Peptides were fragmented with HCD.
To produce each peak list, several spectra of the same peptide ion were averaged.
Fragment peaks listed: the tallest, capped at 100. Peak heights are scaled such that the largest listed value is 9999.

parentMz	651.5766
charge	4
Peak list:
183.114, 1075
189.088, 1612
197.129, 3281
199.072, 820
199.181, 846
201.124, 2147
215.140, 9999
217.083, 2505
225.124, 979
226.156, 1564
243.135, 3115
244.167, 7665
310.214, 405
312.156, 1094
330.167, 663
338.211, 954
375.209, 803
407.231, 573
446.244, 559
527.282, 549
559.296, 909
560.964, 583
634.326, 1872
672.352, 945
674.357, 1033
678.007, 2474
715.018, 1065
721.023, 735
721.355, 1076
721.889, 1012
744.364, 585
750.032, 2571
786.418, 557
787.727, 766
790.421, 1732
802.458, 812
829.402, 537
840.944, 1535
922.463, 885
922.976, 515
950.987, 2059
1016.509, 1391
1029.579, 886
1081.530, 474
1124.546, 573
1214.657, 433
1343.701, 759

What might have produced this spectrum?
#1 EILSEMGYTHVENAGGLKDIAMPK: very high

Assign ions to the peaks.
internal-LS-18 at 183.11 | internal-SE-28 at 189.09 | internal-SE-18 at 199.07 | internal-LS at 201.12 | a2 at 215.14 | internal-SE at 217.08 | b2-18 at 225.12 | y2-18 at 226.16 | b2 at 243.14 | y2 at 244.17 | internal-LSE-18 at 312.16 | internal-LSE at 330.17 | b3-18 at 338.21 | y3 at 375.21 | y4 at 446.24 | y15(3+) at 527.28 | y16(3+) at 560.96 | y18(3+) at 634.33 | y13(2+) at 672.35 | y6 at 674.36 | y19(3+) at 678.01 | y20(3+) at 721.02 | y20(3+) 13C at 721.36 | y14(2+) at 721.89 | y21(3+) at 750.03 | y22(3+) at 787.73 | y15(2+) at 790.42 | y7 at 802.46 | y16(2+) at 840.94 | y18(2+) at 950.99 | y19(2+) at 1016.51 | y10 at 1029.58 | y21(2+) at 1124.55 | y12 at 1214.66 | y13 at 1343.70

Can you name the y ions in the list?
y2, y3, y4, y6, y7, y10, y12, y13, y14, y15, y16, y18, y19, y20, y21 and y22.

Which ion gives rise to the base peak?
For m/z 215.140, the assignment is a2: the first 2 residues (EI), charge 1+, minus CO.